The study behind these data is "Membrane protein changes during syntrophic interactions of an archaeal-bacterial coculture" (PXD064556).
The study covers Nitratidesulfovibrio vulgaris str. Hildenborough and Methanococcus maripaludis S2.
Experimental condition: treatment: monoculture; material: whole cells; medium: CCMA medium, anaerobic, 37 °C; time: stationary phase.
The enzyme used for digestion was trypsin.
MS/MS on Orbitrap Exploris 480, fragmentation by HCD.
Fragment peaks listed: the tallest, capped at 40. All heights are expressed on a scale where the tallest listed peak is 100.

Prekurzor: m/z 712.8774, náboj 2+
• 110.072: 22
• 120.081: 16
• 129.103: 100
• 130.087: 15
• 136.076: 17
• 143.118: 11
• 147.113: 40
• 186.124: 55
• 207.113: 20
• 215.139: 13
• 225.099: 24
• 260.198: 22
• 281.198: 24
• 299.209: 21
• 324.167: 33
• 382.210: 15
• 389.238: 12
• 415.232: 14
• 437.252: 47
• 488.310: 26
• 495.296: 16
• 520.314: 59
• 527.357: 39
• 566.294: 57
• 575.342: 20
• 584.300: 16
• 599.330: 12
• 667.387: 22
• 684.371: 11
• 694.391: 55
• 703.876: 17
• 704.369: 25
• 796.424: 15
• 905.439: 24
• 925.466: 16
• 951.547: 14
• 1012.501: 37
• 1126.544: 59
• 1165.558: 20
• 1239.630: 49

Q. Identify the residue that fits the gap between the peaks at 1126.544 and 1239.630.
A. The two peaks differ by 113.086; this matches leucine or isoleucine (L/I), residue mass 113.084.

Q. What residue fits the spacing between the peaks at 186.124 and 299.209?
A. It works out to 113.085, which fits leucine or isoleucine (L/I) (residue mass 113.084).

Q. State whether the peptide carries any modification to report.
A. No modification to report.

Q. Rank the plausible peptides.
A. GKLNSEEFPYLK
Estimated confidence: 99%

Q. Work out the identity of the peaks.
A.
129.103 y1-H2O
520.314 y4
1126.544 y9
186.124 b2
1239.630 y10
147.113 y1
1012.501 y8
704.369 parent-NH3²⁺
905.439 b8
281.198 b3-H2O
260.198 y2
667.387 y5
299.209 b3
1165.558 b10
136.076 imm. Y
703.876 parent-H2O²⁺
120.081 imm. F
925.466 y7
130.087 y1-NH3
796.424 y6
684.371 y11²⁺